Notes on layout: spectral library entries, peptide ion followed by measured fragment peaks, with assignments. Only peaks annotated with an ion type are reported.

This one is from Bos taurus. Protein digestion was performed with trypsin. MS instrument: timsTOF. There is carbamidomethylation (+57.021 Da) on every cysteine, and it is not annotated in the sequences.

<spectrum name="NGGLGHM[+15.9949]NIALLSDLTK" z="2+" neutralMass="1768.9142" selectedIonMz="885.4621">
<productMz>361.243 536.255 563.299 676.382 686.366 789.469 860.509 910.405 1087.630 1094.537 1409.687 1428.742 1541.827 1598.847 1769.911</productMz>
<intensity>0.02 0.03 0.04 0.02 0.02 0.01 0.02 0.02 0.01 0.02 0.03 0.03 0.01 0.02 1.00</intensity>
<ann>"y3" "b6" "y5" "y6" "y12++" "y7" "y8" "b9" "y10" "b11" "b14" "y13" "y14" "y15" "p"</ann>
</spectrum>
ID confidence: 0.99